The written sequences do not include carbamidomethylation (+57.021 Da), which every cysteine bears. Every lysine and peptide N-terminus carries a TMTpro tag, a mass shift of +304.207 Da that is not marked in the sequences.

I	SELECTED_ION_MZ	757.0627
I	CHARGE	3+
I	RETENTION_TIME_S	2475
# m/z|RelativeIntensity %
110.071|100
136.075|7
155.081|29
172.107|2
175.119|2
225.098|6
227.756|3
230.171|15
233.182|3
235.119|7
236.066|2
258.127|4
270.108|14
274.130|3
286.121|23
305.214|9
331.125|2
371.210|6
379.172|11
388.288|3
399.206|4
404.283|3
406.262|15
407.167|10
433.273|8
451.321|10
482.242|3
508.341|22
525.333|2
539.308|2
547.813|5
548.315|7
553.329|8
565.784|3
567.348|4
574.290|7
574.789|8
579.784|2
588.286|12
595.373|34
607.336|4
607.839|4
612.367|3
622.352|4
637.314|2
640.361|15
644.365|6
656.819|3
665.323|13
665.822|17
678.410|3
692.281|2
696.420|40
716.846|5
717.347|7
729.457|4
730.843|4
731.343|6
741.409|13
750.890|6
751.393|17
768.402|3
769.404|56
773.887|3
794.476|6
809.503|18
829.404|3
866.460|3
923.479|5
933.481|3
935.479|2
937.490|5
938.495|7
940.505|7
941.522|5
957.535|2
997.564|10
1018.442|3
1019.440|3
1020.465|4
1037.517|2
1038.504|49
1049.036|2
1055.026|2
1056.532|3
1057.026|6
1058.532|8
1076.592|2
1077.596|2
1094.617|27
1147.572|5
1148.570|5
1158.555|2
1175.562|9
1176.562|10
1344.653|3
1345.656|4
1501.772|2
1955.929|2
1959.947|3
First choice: TFSEPGDHPGMLTSGK (confidence 0.99)
Modifications: only the fixed ones
Elemental formula: C87[13C]14H159N21[15N]4O31S
Calculated monoisotopic mass: 2268.1706 Da
Precursor mass error: -1.9 ppm
Explained intensity: 73%
Protein match: Uridine-cytidine kinase 1 (UCK1, Q9HA47)
Measured neutral mass: 2268.166 Da
Marked peaks:
110.071	imm H
155.081	internal-PG
235.119	internal-HP
270.108	internal-PGD
286.121	internal-PGM
305.214	cleaved tag
399.206	internal-PGML
406.262	b(1)
407.167	internal-PGDH
451.321	y(1)
508.341	y(2)
525.333	a(2)
547.813	y(8)(2+)
553.329	b(2)
588.286	b(8)(2+)
595.373	y(3)
607.336	y(9)-H2O(2+)
607.839	y(9)-H2O(2+) isotope
612.367	a(3)
622.352	b(3)-H2O
640.361	b(3)
665.323	b(10)(2+)
665.822	b(10)(2+) isotope
678.410	y(4)-H2O
696.420	y(4)
730.843	b(11)(2+)
731.343	b(11)(2+) isotope
741.409	a(4)
750.890	y(12)(2+)
751.393	precursor-NH3(3+)
769.404	b(4)
809.503	y(5)
866.460	b(5)
923.479	b(6)
997.564	y(7)
1038.504	b(7)
1077.596	y(8)-NH3
1094.617	y(8)
1147.572	a(8)
1148.570	a(8) isotope
1175.562	b(8)
1176.562	b(8) isotope

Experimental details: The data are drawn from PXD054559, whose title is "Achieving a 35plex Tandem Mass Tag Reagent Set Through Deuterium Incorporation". Species sampled: Homo sapiens. Protein cleavage by trypsin. The peptide ions were fragmented by HCD.